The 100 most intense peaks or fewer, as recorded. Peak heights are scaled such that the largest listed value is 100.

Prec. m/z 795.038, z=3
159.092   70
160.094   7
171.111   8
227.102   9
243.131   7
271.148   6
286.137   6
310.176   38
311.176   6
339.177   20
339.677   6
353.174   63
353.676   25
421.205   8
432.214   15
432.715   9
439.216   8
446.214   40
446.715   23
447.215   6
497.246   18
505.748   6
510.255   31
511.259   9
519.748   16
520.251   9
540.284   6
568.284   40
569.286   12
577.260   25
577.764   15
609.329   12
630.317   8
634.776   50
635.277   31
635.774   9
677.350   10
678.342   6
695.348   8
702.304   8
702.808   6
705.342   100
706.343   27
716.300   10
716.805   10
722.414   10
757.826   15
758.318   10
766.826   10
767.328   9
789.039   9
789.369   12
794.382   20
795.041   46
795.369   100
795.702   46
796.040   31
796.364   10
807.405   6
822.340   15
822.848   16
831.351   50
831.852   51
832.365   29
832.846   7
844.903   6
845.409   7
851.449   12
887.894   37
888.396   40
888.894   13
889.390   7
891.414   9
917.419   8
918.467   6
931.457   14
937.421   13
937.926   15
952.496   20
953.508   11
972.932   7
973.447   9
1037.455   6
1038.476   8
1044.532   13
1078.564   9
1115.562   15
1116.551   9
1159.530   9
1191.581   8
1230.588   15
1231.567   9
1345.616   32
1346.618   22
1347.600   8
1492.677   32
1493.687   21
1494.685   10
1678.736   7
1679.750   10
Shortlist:
1) RNPEAHWFDDYTELVAEYK (0.99)
Modified residues: none | Elemental formula: C109H151N27O34 | Backbone bonds with an ion: 15 of 18 | Measured neutral mass: 2382.092 Da | Stretches of unproven order: R1-N2, P3-E4, Y18-K19
Ions assigned: 310.18 -> y2, 439.22 -> y3, 510.26 -> y4, 609.33 -> y5, 722.41 -> y6, 851.45 -> y7, 952.50 -> y8, 1115.56 -> y9, 1230.59 -> y10, 1345.62 -> y11, 1492.68 -> y12, 271.15 -> b2, 497.25 -> b4, 568.28 -> b5, 705.34 -> b6, 353.17 -> b6(2+), 891.41 -> b7, 446.21 -> b7(2+), 1038.48 -> b8, 519.75 -> b8(2+), 577.26 -> b9(2+), 634.78 -> b10(2+), 716.30 -> b11(2+), 766.83 -> b12(2+), 831.35 -> b13(2+), 887.89 -> b14(2+), 937.42 -> b15(2+), 1037.46 -> b17(2+), 421.21 -> y3-H2O, 757.83 -> b12-H2O(2+), 758.32 -> b12-NH3(2+), 822.34 -> b13-H2O(2+), 540.28 -> a5, 677.35 -> a6, 789.04 -> p-H2O(3+), 795.04 -> p(3+), 171.11 -> internal VA, 227.10 -> internal PE, 243.13 -> internal EL, 159.09 -> imm W, 160.09 -> imm W isotope, 311.18 -> y2 isotope, 353.68 -> b6(2+) isotope, 446.72 -> b7(2+) isotope, 447.22 -> b7(2+) 2nd isotope, 511.26 -> y4 isotope, 520.25 -> b8(2+) isotope, 569.29 -> b5 isotope, 577.76 -> b9(2+) isotope, 635.28 -> b10(2+) isotope, 635.77 -> b10(2+) 2nd isotope, 706.34 -> b6 isotope, 716.81 -> b11(2+) isotope, 767.33 -> b12(2+) isotope, 789.37 -> p-H2O(3+) isotope, 795.37 -> p(3+) isotope, 795.70 -> p(3+) 2nd isotope, 796.04 -> p(3+) 3rd isotope, 822.85 -> b13-H2O(2+) isotope, 831.85 -> b13(2+) isotope, 888.40 -> b14(2+) isotope, 888.89 -> b14(2+) 2nd isotope, 889.39 -> b14(2+) 3rd isotope, 937.93 -> b15(2+) isotope, 1346.62 -> y11 isotope, 1493.69 -> y12 isotope, 1494.69 -> y12 2nd isotope

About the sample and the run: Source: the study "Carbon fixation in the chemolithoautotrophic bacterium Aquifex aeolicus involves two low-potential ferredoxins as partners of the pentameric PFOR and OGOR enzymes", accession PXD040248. This one is from Aquifex aeolicus. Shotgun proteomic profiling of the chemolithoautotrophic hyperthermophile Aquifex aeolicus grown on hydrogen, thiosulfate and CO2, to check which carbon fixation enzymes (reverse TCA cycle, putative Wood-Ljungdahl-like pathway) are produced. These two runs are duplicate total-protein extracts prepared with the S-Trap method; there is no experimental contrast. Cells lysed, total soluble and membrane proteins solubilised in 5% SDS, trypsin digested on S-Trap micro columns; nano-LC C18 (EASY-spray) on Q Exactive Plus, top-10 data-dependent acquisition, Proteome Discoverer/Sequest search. Experimental condition: strain: VF5; material: cells; medium: SME mineral medium with thiosulfate under H2/CO2; time: late exponential phase; extract: total protein extract (5% SDS), S-Trap digestion. The protease here was trypsin. Fragment ions were generated by HCD.